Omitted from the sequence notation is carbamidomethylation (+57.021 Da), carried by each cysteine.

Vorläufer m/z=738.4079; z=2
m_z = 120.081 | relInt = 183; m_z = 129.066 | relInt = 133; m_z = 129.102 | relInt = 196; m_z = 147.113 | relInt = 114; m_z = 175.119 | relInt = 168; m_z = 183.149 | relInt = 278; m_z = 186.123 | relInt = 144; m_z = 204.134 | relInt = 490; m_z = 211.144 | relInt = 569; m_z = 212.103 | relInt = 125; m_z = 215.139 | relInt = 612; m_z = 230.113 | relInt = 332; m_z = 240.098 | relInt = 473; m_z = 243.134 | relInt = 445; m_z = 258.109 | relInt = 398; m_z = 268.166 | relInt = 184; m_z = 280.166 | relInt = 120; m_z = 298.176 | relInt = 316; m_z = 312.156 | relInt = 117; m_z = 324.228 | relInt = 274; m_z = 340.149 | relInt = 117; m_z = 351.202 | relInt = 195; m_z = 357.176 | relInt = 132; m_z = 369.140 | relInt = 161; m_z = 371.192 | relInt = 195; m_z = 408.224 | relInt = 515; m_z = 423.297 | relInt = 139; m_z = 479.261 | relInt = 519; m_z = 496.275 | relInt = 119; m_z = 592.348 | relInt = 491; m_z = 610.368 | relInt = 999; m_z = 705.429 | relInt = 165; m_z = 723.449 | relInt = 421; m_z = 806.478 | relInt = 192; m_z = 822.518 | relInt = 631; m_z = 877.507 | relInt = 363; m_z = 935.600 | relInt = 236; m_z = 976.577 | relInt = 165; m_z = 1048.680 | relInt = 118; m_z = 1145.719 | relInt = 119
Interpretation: IEQEVATILAGFGK (prob. 99%)
Modified residues: none; Theoretical neutral mass: 1474.8031 Da; Error: -1.3 ppm; Share of listed intensity explained: 44%; Cleavages seen: 12 of 13; Protein's organism: Proteus mirabilis; Order not fixed by the main ion series: I1-E2
Fragment matches: immonium F at 120.08, y1-H2O at 129.10, y1 at 147.11, y2-H2O at 186.12, y2 at 204.13, a2 at 215.14, b2 at 243.13, y3 at 351.20, int. QEV at 357.18, b3 at 371.19, y4 at 408.22, y5 at 479.26, y6 at 592.35, y7 at 705.43, y8 at 806.48, y9 at 877.51, y10 at 976.58
Likely interfering peptide: IESPLIVLPPIQR (2+), giving y1 at 175.12, y5 at 610.37, y6 at 723.45, y7 at 822.52, y8 at 935.60

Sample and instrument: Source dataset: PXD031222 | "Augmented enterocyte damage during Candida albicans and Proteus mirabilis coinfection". Organisms in this study: Candida albicans and Proteus mirabilis HI4320. The digest was prepared with trypsin. The experiment used Q Exactive HF as its mass spectrometer.